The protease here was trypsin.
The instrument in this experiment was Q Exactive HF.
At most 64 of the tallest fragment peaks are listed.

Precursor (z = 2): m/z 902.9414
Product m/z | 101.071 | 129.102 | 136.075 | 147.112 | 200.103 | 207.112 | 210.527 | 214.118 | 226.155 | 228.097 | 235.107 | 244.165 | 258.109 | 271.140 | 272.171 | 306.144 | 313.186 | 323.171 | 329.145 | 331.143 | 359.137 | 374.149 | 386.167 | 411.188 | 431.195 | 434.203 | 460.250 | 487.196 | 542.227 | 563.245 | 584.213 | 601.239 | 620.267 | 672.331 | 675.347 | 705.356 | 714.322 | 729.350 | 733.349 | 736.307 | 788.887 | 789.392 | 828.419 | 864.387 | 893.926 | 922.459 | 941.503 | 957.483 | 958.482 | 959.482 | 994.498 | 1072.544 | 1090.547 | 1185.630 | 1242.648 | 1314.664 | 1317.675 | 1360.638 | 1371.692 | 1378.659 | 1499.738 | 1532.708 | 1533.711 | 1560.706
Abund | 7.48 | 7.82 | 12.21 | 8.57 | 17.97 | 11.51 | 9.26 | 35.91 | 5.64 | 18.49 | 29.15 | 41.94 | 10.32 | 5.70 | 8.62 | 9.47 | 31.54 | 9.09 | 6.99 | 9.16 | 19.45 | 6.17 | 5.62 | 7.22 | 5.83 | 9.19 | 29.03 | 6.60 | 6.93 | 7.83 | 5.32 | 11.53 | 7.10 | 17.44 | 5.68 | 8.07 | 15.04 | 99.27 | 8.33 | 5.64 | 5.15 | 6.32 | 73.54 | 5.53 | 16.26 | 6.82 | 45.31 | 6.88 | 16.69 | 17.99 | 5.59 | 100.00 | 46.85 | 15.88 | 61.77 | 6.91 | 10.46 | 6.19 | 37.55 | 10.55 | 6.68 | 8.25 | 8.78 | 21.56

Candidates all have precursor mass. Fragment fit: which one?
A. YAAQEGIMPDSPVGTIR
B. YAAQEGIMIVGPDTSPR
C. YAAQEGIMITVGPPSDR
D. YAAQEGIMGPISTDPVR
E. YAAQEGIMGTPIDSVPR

B = YAAQEGIMIVGPDTSPR. The b and y ion matches total 13 for A, 19 for B, 14 for C, 13 for D and 15 for E.

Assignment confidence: good
Matched peaks: [(101.071, "Q immonium"), (136.075, "Y immonium"), (200.103, "AQ internal"), (207.112, "a2"), (235.107, "b2"), (258.109, "QE internal"), (271.140, "AAQ internal"), (272.171, "y2"), (306.144, "b3"), (329.145, "AQE internal"), (386.167, "AQEG internal"), (431.195, "EGIM internal"), (434.203, "b4"), (460.250, "y4"), (563.245, "b5"), (620.267, "b6"), (672.331, "y6"), (705.356, "a7"), (729.350, "y7"), (733.349, "b7"), (828.419, "y8"), (864.387, "b8"), (941.503, "y9"), (1072.544, "y10"), (1185.630, "y11"), (1242.648, "y12"), (1371.692, "y13"), (1499.738, "y14"), (1533.711, "b15")]